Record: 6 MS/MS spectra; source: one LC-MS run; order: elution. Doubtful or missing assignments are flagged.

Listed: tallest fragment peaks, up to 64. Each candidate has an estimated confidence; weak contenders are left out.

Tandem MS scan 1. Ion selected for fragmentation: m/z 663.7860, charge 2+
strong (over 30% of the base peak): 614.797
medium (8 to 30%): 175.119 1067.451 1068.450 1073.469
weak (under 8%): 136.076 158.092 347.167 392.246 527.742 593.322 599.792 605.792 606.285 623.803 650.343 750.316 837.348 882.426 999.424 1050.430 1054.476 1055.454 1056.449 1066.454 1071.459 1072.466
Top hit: (+304.21)-SSGGGYS(+79.97)GDR
Reliability: very strong, 99%
Neutral mass: 1325.557 Da
Peak labels: 136.076 = imm(Y), 158.092 = y1-NH3, 175.119 = y1, 347.167 = y3, 392.246 = b1, 593.322 = b4, 614.797 = prec-H3PO4^2, 650.343 = b5, 750.316 = y8-H3PO4, 837.348 = y9-H3PO4, 882.426 = b7-H3PO4, 1054.476 = b9-H3PO4

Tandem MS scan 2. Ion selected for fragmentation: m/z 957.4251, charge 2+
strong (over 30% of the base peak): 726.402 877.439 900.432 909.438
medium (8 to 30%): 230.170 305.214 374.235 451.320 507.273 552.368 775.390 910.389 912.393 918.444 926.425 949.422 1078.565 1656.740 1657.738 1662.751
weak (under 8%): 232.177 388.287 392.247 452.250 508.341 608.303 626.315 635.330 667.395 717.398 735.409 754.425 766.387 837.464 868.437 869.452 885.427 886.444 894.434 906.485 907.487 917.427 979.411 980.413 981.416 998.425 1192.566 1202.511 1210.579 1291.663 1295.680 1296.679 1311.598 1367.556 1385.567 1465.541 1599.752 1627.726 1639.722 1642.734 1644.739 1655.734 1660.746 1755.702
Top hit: (+304.21)-SDGAC(+57.02)DS(+79.97)PSSDK(+304.21)
Reliability: strong, 85%
Neutral mass: 1912.836 Da
Peak labels: 305.214 = whole tag, 392.247 = b1, 451.320 = y1, 507.273 = b2, 635.330 = b4, 837.464 = y5, 906.485 = y6-H3PO4, 907.487 = y6-H3PO4 13C, 910.389 = b6, 979.411 = b7-H3PO4

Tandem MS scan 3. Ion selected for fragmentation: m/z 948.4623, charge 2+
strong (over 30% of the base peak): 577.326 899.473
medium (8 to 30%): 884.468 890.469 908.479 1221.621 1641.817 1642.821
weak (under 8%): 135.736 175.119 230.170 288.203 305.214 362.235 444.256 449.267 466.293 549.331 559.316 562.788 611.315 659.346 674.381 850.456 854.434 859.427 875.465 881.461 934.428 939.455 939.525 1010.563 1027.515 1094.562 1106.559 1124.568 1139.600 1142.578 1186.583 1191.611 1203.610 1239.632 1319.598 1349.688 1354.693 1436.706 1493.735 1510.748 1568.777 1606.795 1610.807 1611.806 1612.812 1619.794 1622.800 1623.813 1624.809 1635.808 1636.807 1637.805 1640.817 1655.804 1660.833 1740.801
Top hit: (+304.21)-GSQPPPAAESQSS(+79.97)LR
Reliability: moderate, 65%
Other contenders: (+304.21)-GSQPPPAAESQS(+79.97)SLR (very weak, 35%)
Same sequence; the site is what is uncertain.
Neutral mass: 1894.910 Da
Peak labels for the first candidate: 175.119 = y1, 288.203 = y2, 305.214 = whole tag, 362.235 = b1, 444.256 = y4-H3PO4, 449.267 = b2, 549.331 = a3, 559.316 = b3-H2O, 562.788 = y11-H3PO4^2, 577.326 = b3, 611.315 = y12-H3PO4^2, 659.346 = y6-H3PO4, 674.381 = b4, 859.427 = y8-H3PO4, 899.473 = prec-H3PO4^2, 939.455 = prec-H2O^2, 939.525 = b7, 1010.563 = b8, 1027.515 = y10-H3PO4, 1124.568 = y11-H3PO4, 1139.600 = b9, 1221.621 = y12-H3PO4, 1319.598 = y12, 1349.688 = y13-H3PO4, 1354.693 = b11, 1436.706 = y14-H3PO4, 1510.748 = b13-H3PO4

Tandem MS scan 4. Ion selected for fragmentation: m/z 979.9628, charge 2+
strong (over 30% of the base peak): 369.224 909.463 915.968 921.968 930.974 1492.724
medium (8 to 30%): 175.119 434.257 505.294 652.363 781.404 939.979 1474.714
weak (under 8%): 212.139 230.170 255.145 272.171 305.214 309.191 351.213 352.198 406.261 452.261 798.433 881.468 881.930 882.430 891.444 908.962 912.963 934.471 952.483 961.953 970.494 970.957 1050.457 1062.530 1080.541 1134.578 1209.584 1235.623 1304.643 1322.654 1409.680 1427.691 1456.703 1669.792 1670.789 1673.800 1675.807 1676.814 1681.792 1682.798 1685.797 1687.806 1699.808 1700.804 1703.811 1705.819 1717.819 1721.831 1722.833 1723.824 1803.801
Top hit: (+304.21)-EAFEQPQTSST(+79.97)PPR
Reliability: very strong, 98%
Neutral mass: 1957.911 Da
Peak labels: 175.119 = y1, 255.145 = y2-NH3, 272.171 = y2, 305.214 = whole tag, 351.213 = y3-H2O, 352.198 = y3-NH3, 369.224 = y3, 406.261 = a1, 434.257 = b1, 452.261 = y4-H3PO4, 505.294 = b2, 652.363 = b3, 781.404 = b4, 881.468 = a5, 891.444 = b5-H2O, 909.463 = b5, 930.974 = prec-H3PO4^2, 952.483 = y9-H3PO4, 970.957 = prec-H2O^2, 1050.457 = y9, 1080.541 = y10-H3PO4, 1134.578 = b7, 1209.584 = y11-H3PO4, 1235.623 = b8, 1304.643 = b9-H2O, 1322.654 = b9, 1409.680 = b10, 1427.691 = y13-H3PO4, 1492.724 = b11-H3PO4

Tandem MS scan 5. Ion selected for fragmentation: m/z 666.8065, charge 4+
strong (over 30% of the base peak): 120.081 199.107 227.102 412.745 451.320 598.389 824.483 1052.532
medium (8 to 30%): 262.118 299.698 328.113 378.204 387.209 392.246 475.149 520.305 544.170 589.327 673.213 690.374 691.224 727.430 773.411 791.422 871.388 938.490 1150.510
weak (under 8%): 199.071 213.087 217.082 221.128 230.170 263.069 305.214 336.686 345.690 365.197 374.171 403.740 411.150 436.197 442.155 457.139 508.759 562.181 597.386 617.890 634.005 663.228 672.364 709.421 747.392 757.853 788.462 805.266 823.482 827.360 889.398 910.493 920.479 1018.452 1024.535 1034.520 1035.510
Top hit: (+304.21)-SQS(+79.97)TTFNPDDM(+15.99)SEPEFK(+304.21)
Reliability: strong, 95%
Neutral mass: 2663.197 Da
Peak labels: 120.081 = imm(F), 199.071 = internal SE-H2O, 199.107 = internal EP-CO, 213.087 = internal PD, 217.082 = internal SE, 227.102 = internal EP, 262.118 = internal FN, 263.069 = internal DM(+15.99), 299.698 = y2^2, 305.214 = whole tag, 328.113 = internal PDD, 374.171 = internal PEF, 392.246 = b1, 403.740 = y4-H2O^2, 412.745 = y4^2, 442.155 = internal NPDD, 451.320 = y1, 475.149 = internal PDDM(+15.99), 520.305 = b2, 562.181 = internal PDDM(+15.99)S, 589.327 = b3-H3PO4, 598.389 = y2, 690.374 = b4-H3PO4, 691.224 = internal PDDM(+15.99)SE, 709.421 = y3-H2O, 727.430 = y3, 757.853 = y10^2, 791.422 = b5-H3PO4, 824.483 = y4, 871.388 = b5-H2O, 889.398 = b5, 938.490 = b6-H3PO4, 1018.452 = b6-H2O, 1052.532 = b7-H3PO4, 1150.510 = b7

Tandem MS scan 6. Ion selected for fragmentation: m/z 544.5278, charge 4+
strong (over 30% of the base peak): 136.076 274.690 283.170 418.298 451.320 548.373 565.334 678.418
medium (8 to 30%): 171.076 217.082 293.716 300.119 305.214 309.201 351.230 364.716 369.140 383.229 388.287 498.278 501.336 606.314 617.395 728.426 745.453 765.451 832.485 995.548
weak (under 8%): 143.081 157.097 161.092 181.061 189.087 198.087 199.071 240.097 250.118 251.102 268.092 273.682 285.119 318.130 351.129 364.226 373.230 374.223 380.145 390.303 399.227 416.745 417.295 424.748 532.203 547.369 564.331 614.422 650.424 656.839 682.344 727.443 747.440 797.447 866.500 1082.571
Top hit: (+304.21)-LM(+15.99)LSTSEYSQS(+79.97)PK(+304.21)
Reliability: very strong, 99%
Neutral mass: 2174.082 Da
Peak labels: 136.076 = imm(Y), 161.092 = internal ST-CO, 171.076 = internal ST-H2O, 189.087 = internal ST, 199.071 = internal SE-H2O, 217.082 = internal SE, 251.102 = internal YS, 274.690 = y2^2, 300.119 = internal TSE-H2O, 305.214 = whole tag, 309.201 = y3-H3PO4^2, 318.130 = internal TSE, 373.230 = y4-H3PO4^2, 380.145 = internal SEY, 390.303 = a1, 416.745 = y5-H3PO4^2, 418.298 = b1, 451.320 = y1, 498.278 = y6-H3PO4^2, 501.336 = b2-CH4SO, 548.373 = y2, 565.334 = b2, 606.314 = y8-H3PO4^2, 614.422 = b3-CH4SO, 617.395 = y3-H3PO4, 650.424 = a3, 656.839 = y9-H3PO4^2, 678.418 = b3, 745.453 = y4-H3PO4, 747.440 = b4-H2O, 765.451 = b4, 832.485 = y5-H3PO4, 866.500 = b5, 995.548 = y6-H3PO4, 1082.571 = b7

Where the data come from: The sample material stems from Homo sapiens. The study builds a human iPSC-derived sensory neuron model of paclitaxel-induced axon degeneration and screens kinase inhibitors for neuroprotection, identifying STE20 kinases (MAP4K4, MINK1, TNIK) as targets. This dataset holds the 24 high-pH reversed-phase fractions of one TMTpro 18plex phosphoproteome multiplex, in which the compared conditions are mixed within each run. Sample details: run type: fraction series; extract: Fe-NTA phosphopeptide enrichment; fraction: 19. Proteolysis: trypsin. The mass spectrometer used was Orbitrap Ascend, with HCD as the fragmentation method.